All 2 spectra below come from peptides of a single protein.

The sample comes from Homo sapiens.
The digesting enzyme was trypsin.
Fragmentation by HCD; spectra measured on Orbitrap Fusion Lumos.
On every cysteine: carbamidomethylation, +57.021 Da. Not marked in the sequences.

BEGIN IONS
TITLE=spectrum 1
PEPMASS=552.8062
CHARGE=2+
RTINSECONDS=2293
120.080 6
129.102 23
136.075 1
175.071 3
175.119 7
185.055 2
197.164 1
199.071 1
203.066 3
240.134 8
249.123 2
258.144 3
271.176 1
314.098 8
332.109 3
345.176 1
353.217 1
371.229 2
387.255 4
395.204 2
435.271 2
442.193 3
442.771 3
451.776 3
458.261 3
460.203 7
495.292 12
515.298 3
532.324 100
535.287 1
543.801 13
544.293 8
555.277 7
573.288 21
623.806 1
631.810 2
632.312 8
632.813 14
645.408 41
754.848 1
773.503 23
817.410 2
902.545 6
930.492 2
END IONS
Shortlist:
1. DSEKIPFIR	very high
Matched peaks: 175.119 y1 | 435.271 y3 | 532.324 y4 | 645.408 y5 | 773.503 y6 | 387.255 y6^2 | 902.545 y7 | 451.776 y7^2 | 495.292 y8^2 | 203.066 b2 | 332.109 b3 | 460.203 b4 | 573.288 b5 | 817.410 b7 | 930.492 b8 | 271.176 y2-17 | 515.298 y4-17 | 442.771 y7-18^2 | 185.055 b2-18 | 314.098 b3-18 | 442.193 b4-18 | 555.277 b5-18 | 175.071 a2 | 543.801 precursor-18^2 | 544.293 precursor-17^2 | 240.134 int. EK-18 | 258.144 int. EK | 345.176 int. SEK | 353.217 int. EKI-18 | 371.229 int. EKI | 458.261 int. SEKI | 120.080 F immonium

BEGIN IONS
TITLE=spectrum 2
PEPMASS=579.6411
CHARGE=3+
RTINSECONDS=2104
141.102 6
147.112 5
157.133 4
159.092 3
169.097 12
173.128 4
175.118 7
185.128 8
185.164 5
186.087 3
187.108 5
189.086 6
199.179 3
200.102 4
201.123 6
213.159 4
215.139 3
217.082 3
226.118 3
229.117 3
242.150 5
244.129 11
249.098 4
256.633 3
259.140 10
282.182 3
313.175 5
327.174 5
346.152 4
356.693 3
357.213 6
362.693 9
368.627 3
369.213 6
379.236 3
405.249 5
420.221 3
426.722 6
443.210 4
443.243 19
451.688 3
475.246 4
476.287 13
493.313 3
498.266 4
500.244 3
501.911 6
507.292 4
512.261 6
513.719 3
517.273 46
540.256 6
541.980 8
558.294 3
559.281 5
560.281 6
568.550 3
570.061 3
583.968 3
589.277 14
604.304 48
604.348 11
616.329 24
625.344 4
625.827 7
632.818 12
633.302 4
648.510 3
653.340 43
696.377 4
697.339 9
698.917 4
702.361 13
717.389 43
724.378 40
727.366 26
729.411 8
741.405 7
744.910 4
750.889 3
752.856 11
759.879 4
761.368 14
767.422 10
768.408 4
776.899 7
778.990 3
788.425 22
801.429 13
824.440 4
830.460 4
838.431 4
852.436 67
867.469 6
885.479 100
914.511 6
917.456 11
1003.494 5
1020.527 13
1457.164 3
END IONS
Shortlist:
1. (pyro)-QHPPPLAQPALSPASSR	very high
Matched peaks: 175.118 y1 | 420.221 y4 | 517.273 y5 | 259.140 y5^2 | 604.304 y6 | 717.389 y7 | 788.425 y8 | 885.479 y9 | 443.243 y9^2 | 744.910 y15^2 | 249.098 b2 | 346.152 b3 | 540.256 b5 | 653.340 b6 | 327.174 b6^2 | 724.378 b7 | 362.693 b7^2 | 852.436 b8 | 426.722 b8^2 | 475.246 b9^2 | 1020.527 b10 | 500.244 y5-17 | 867.469 y9-18 | 498.266 y10-18^2 | 1003.494 b10-17 | 512.261 a5 | 625.344 a6 | 696.377 a7 | 824.440 a8 | 141.102 int. PA-28 | 157.133 int. LA-28 | 169.097 int. PA | 173.128 int. LS-28 | 185.128 int. LA | 200.102 int. AQ | 201.123 int. LS | 226.118 int. QP | 282.182 int. PLA | 369.213 int. PALS | 379.236 int. PPLA | 405.249 int. PPPL | 476.287 int. PPPLA | 507.292 int. PPLAQ | 604.348 int. PPPLAQ

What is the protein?
Transcription factor SOX-11 (SOX11, P35716).

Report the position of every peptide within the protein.
DSEKIPFIR (92-100), QHPPPLAQPALSPASSR (321-337).

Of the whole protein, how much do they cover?
Sequence coverage is 6% (26 of 441 residues).